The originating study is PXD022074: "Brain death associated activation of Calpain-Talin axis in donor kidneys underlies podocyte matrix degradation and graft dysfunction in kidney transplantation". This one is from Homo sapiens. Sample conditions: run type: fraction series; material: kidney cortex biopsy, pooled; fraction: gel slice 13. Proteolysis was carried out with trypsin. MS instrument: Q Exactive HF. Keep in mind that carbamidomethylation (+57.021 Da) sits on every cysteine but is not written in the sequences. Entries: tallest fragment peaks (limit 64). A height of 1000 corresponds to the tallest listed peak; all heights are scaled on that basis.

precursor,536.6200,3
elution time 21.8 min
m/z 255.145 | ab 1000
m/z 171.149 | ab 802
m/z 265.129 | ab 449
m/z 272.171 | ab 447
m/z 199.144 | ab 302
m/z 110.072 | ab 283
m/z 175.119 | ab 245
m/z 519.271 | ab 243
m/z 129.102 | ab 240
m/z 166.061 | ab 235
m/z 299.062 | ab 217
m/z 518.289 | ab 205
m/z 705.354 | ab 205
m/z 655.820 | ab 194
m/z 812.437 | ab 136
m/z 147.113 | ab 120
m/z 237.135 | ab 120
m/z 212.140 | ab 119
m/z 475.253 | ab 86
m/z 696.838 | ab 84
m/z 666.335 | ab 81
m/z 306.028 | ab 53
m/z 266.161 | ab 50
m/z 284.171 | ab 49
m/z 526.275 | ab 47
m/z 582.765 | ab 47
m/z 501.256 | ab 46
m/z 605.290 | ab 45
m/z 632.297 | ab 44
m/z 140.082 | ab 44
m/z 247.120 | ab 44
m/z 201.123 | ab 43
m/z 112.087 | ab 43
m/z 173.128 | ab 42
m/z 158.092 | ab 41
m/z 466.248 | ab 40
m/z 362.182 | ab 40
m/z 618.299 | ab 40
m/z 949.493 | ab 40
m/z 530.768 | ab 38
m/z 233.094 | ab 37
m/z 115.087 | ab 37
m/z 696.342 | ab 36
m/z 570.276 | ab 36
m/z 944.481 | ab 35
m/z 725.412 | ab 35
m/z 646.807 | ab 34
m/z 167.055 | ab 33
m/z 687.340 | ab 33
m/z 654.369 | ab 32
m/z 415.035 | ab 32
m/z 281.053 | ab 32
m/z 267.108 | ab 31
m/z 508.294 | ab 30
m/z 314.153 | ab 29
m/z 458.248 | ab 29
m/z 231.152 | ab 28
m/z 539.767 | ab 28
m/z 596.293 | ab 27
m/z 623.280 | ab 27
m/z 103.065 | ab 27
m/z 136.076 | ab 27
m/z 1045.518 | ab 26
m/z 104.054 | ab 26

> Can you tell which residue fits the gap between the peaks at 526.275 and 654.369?
The gap amounts to 128.094; the matching residue is lysine (K) at residue mass 128.095.

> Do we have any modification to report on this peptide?
The answer is no.

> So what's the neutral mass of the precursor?
(m/z − 1.00728) × 3 = 1606.838 Da.

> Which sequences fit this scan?
VVVTMEHSAKGNAHK
Est. probability: 90%

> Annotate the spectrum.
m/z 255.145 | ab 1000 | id n/a
m/z 171.149 | ab 802 | id a2
m/z 265.129 | ab 449 | id n/a
m/z 272.171 | ab 447 | id n/a
m/z 199.144 | ab 302 | id b2
m/z 110.072 | ab 283 | id H immonium
m/z 175.119 | ab 245 | id n/a
m/z 519.271 | ab 243 | id n/a
m/z 129.102 | ab 240 | id y1-H2O
m/z 166.061 | ab 235 | id n/a
m/z 299.062 | ab 217 | id n/a
m/z 518.289 | ab 205 | id n/a
m/z 705.354 | ab 205 | id y13²⁺
m/z 655.820 | ab 194 | id y12²⁺
m/z 812.437 | ab 136 | id y8
m/z 147.113 | ab 120 | id y1
m/z 237.135 | ab 120 | id n/a
m/z 212.140 | ab 119 | id n/a
m/z 475.253 | ab 86 | id y9²⁺
m/z 696.838 | ab 84 | id y13-NH3²⁺
m/z 666.335 | ab 81 | id n/a
m/z 306.028 | ab 53 | id n/a
m/z 266.161 | ab 50 | id y2-H2O
m/z 284.171 | ab 49 | id y2
m/z 526.275 | ab 47 | id y5
m/z 582.765 | ab 47 | id n/a
m/z 501.256 | ab 46 | id n/a
m/z 605.290 | ab 45 | id y11²⁺
m/z 632.297 | ab 44 | id n/a
m/z 140.082 | ab 44 | id n/a
m/z 247.120 | ab 44 | id n/a
m/z 201.123 | ab 43 | id n/a
m/z 112.087 | ab 43 | id n/a
m/z 173.128 | ab 42 | id n/a
m/z 158.092 | ab 41 | id n/a
m/z 466.248 | ab 40 | id y9-H2O²⁺
m/z 362.182 | ab 40 | id n/a
m/z 618.299 | ab 40 | id n/a
m/z 949.493 | ab 40 | id y9
m/z 530.768 | ab 38 | id y10-H2O²⁺
m/z 233.094 | ab 37 | id n/a
m/z 115.087 | ab 37 | id n/a
m/z 696.342 | ab 36 | id y13-H2O²⁺
m/z 570.276 | ab 36 | id n/a
m/z 944.481 | ab 35 | id n/a
m/z 725.412 | ab 35 | id y7
m/z 646.807 | ab 34 | id y12-H2O²⁺
m/z 167.055 | ab 33 | id n/a
m/z 687.340 | ab 33 | id n/a
m/z 654.369 | ab 32 | id y6
m/z 415.035 | ab 32 | id n/a
m/z 281.053 | ab 32 | id n/a
m/z 267.108 | ab 31 | id n/a
m/z 508.294 | ab 30 | id n/a
m/z 314.153 | ab 29 | id n/a
m/z 458.248 | ab 29 | id n/a
m/z 231.152 | ab 28 | id n/a
m/z 539.767 | ab 28 | id y10²⁺
m/z 596.293 | ab 27 | id y11-H2O²⁺
m/z 623.280 | ab 27 | id n/a
m/z 103.065 | ab 27 | id n/a
m/z 136.076 | ab 27 | id n/a
m/z 1045.518 | ab 26 | id n/a
m/z 104.054 | ab 26 | id M immonium

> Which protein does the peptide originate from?
Succinyl-CoA:3-ketoacid coenzyme A transferase 1, mitochondrial (OXCT1, P55809), residues 437 to 451.